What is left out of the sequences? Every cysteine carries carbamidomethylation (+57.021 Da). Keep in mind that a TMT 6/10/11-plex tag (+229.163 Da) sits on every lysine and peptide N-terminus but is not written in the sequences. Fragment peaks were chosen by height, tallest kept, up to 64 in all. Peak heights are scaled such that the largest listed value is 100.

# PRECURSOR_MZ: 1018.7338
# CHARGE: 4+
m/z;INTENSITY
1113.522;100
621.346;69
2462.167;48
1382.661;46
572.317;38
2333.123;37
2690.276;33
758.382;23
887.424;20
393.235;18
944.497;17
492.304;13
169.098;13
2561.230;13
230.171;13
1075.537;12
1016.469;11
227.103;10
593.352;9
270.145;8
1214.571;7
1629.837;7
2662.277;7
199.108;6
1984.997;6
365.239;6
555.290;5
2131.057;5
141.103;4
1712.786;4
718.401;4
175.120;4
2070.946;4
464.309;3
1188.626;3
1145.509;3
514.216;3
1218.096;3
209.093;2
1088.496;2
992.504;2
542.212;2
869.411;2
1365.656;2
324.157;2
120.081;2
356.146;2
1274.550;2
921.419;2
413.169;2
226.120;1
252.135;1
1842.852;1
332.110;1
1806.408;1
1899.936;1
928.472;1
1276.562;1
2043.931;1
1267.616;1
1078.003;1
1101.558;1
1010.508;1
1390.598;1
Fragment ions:
ion	m/z
y1	175.120
y5	572.317
y7	758.382
y8	887.424
y9	1016.469
y10	1113.522
y11	1214.571
y13	1382.661
b1	393.235
b2	492.304
b3	621.346
b4	718.401
b6	944.497
b7	1075.537
b8	1188.626
b12	1629.837
b14^2	928.472
b15^2	992.504
b16	2131.057
b18	2333.123
b19	2462.167
b20	2561.230
b21	2690.276
y5-17	555.290
y8-18	869.411
y19-18	2070.946
a1	365.239
a2	464.309
a3	593.352
a21	2662.277
int PA-28	141.103
int PA	169.098
int TP	199.108
int EP-18	209.093
int EP	227.103
int PAT-18	252.135
int PAT	270.145
int EPP	324.157
int SDE	332.110
int PEE	356.146
int PEEG	413.169
int PEEGE	542.212
imm. F	120.081
intact tag	230.171
Best candidate: YVEPPEMIGPMRPEQFSDEVEPATPEEGEPATQR
Confidence in the match: 0.99
Mods: only the fixed ones
Chemical formula: C174[13C]4H272N43[15N]O61S2
Calculated mass: 4070.9081 Da
Precursor mass error: -0.5 ppm
Matched intensity: 94%
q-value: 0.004

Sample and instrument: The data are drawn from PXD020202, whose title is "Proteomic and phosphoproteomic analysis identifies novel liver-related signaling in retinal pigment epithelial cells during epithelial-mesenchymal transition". Sample origin: Homo sapiens. Experimental condition: strain: hiPSC-derived retinal pigment epithelium (from IMR-90 fibroblast iPSCs); material: cells. Protease for the digest: trypsin. The mass spectrometer was Q Exactive. Fragment m/z values are singly charged equivalents where a charge could be assigned, and as recorded otherwise.